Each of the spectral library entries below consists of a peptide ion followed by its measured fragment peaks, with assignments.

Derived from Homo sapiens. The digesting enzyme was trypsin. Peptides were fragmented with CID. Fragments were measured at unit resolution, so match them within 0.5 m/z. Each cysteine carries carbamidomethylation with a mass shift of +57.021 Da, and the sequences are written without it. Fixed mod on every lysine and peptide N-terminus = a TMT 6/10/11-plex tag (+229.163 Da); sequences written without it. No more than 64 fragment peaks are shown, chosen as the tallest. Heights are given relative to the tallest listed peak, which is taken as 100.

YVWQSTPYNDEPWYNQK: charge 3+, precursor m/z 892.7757
533.0 (rel. int. 100) (y6²⁺),
994.5 (rel. int. 67) (b6),
842.6 (rel. int. 57),
841.8 (rel. int. 50) (y11²⁺),
1064.5 (rel. int. 50) (y6),
995.5 (rel. int. 48) (b6 13C),
1065.8 (rel. int. 44),
618.3 (rel. int. 41) (y3),
619.3 (rel. int. 30),
1613.9 (rel. int. 24),
781.3 (rel. int. 20) (y4),
806.4 (rel. int. 19) (b4),
1030.4 (rel. int. 19) (b14²⁺),
1612.9 (rel. int. 19),
807.3 (rel. int. 18),
798.5 (rel. int. 18),
1614.9 (rel. int. 18),
1152.1 (rel. int. 16),
810.3 (rel. int. 14),
881.8 (rel. int. 13),
376.3 (rel. int. 13) (y1),
1151.3 (rel. int. 12) (b16²⁺),
782.4 (rel. int. 12) (y4 13C),
504.3 (rel. int. 11) (y2),
789.5 (rel. int. 11),
875.2 (rel. int. 10),
1254.8 (rel. int. 10),
712.0 (rel. int. 10) (y9²⁺),
1023.5 (rel. int. 9),
788.4 (rel. int. 9) (b4-H2O),
492.3 (rel. int. 9) (b2),
620.2 (rel. int. 9),
1484.8 (rel. int. 9),
948.7 (rel. int. 9) (b13²⁺),
808.2 (rel. int. 8),
880.9 (rel. int. 8),
490.1 (rel. int. 8),
678.1 (rel. int. 8),
834.1 (rel. int. 8),
597.3 (rel. int. 7) (y7²⁺),
833.2 (rel. int. 7),
996.6 (rel. int. 7),
488.9 (rel. int. 6),
867.1 (rel. int. 6),
375.3 (rel. int. 6),
532.2 (rel. int. 6),
967.3 (rel. int. 6),
976.7 (rel. int. 6),
1087.5 (rel. int. 6),
785.7 (rel. int. 6),
1194.8 (rel. int. 5),
936.7 (rel. int. 5),
743.5 (rel. int. 5),
1142.7 (rel. int. 5) (y16²⁺),
1021.5 (rel. int. 5),
923.2 (rel. int. 5),
524.4 (rel. int. 5),
724.6 (rel. int. 5),
1130.4 (rel. int. 5),
790.3 (rel. int. 5),
933.4 (rel. int. 5),
1255.6 (rel. int. 5),
561.2 (rel. int. 5),
719.9 (rel. int. 4)
Estimated probability: 99%

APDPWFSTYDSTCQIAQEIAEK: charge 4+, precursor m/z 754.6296
838.2 (rel. int. 100),
814.4 (rel. int. 78),
576.4 (rel. int. 62) (y3),
505.2 (rel. int. 58) (y2),
1164.7 (rel. int. 42),
639.1 (rel. int. 34),
776.5 (rel. int. 29),
376.2 (rel. int. 27) (y1),
805.1 (rel. int. 25),
881.1 (rel. int. 23),
577.5 (rel. int. 17) (y3 13C),
943.5 (rel. int. 16) (b6 or b14²⁺),
745.8 (rel. int. 14),
764.7 (rel. int. 14),
506.5 (rel. int. 13),
1000.0 (rel. int. 13) (b15²⁺),
770.9 (rel. int. 12),
808.3 (rel. int. 12),
777.2 (rel. int. 12),
717.4 (rel. int. 11),
557.3 (rel. int. 11),
944.6 (rel. int. 11),
790.4 (rel. int. 11) (b12-H2O²⁺),
733.6 (rel. int. 10),
826.2 (rel. int. 10),
743.0 (rel. int. 10),
558.2 (rel. int. 10),
861.5 (rel. int. 9) (y13²⁺),
548.5 (rel. int. 9),
1018.8 (rel. int. 9),
1001.0 (rel. int. 9),
472.2 (rel. int. 9),
832.3 (rel. int. 9),
739.7 (rel. int. 8),
1054.9 (rel. int. 8),
689.3 (rel. int. 8),
831.5 (rel. int. 7),
796.2 (rel. int. 7) (b5),
679.5 (rel. int. 7),
705.0 (rel. int. 6),
721.4 (rel. int. 6),
1036.6 (rel. int. 6),
635.7 (rel. int. 6),
953.3 (rel. int. 6),
1037.6 (rel. int. 6),
473.4 (rel. int. 6),
728.5 (rel. int. 6),
744.1 (rel. int. 6),
799.3 (rel. int. 6),
709.9 (rel. int. 5) (y10²⁺),
705.7 (rel. int. 5),
575.7 (rel. int. 5),
997.7 (rel. int. 5),
741.6 (rel. int. 5),
737.0 (rel. int. 5),
862.2 (rel. int. 5),
713.4 (rel. int. 5),
377.3 (rel. int. 5) (y1 13C),
852.6 (rel. int. 5),
648.2 (rel. int. 5),
1221.1 (rel. int. 5),
802.7 (rel. int. 5),
818.5 (rel. int. 5) (y5),
1017.7 (rel. int. 4) (y7)
Estimated probability: 90%